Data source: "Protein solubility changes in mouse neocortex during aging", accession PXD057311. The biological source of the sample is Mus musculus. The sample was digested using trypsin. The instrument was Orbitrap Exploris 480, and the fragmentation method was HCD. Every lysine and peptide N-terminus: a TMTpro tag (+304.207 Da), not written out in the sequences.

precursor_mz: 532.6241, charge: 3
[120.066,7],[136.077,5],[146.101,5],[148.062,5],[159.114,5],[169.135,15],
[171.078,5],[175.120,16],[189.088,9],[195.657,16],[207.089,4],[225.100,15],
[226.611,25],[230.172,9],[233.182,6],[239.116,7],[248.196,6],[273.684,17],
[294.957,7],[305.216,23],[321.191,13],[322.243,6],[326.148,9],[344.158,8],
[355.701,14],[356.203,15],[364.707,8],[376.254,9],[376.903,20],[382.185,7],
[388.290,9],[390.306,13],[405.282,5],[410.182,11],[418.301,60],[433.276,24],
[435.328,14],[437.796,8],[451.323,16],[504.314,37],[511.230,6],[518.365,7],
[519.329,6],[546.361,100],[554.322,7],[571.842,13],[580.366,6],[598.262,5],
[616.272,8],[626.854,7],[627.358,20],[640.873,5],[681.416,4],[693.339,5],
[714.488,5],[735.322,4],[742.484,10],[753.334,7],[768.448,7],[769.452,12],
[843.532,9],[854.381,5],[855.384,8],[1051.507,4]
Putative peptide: IQPVTHSGQHST
Conf.: 99%
Other candidates: none
PTMs: only the fixed ones
Molecular formula: C62[13C]7H111N19[15N]2O22
Monoisotopic mass: 1594.8388 Da
Error: +7.3 ppm
Protein match: D(1A) dopamine receptor (Drd1, Q61616)
Species: Mus musculus
Neutral mass: 1594.850 Da
Annotation:
120.066  y1
189.088  y2-18
305.216  cleaved tag
326.148  y3-18
344.158  y3
390.306  a1
410.182  int HSGQ
418.301  b1
511.230  y5-18
518.365  a2
546.361  b2
598.262  y6-18
616.272  y6
626.854  b9^2+
714.488  a4
735.322  y7-18
742.484  b4
753.334  y7
843.532  b5
854.381  y8